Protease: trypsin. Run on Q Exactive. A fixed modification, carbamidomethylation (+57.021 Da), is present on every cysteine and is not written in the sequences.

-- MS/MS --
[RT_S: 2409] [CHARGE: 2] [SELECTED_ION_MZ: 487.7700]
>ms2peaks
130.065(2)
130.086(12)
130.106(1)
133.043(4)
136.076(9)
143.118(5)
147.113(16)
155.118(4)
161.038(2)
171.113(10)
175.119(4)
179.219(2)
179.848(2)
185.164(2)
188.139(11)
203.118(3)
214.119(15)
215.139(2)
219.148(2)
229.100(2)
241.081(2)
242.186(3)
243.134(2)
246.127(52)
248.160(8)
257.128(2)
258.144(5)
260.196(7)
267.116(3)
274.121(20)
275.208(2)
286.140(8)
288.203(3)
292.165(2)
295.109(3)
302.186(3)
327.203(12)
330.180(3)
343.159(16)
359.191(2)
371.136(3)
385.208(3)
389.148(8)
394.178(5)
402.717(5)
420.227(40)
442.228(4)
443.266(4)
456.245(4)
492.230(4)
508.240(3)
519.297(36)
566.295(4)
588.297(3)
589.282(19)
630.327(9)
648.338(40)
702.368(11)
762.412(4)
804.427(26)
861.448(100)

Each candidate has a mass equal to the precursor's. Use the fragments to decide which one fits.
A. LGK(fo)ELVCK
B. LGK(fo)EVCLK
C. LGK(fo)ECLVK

B - LGK(fo)EVCLK.

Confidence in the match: good
Peak identities: y1 147.11; y2 260.20; y3 420.23; y4 519.30; y5 648.34; y6 804.43; y6 2+ 402.72; y7 861.45; b2 171.11; b3 327.20; b4 456.25; y1-NH3 130.09; y2-H2O 242.19; y5-H2O 630.33; a2 143.12; int. GK(fo) 214.12; int. CL-CO 246.13; int. K(fo)E-CO 258.14; int. CL 274.12; int. K(fo)E 286.14; int. GK(fo)E 343.16; int. EVC-H2O 371.14; int. K(fo)EV 385.21; int. EVC 389.15; int. GK(fo)EV 442.23; imm. C(cam) 133.04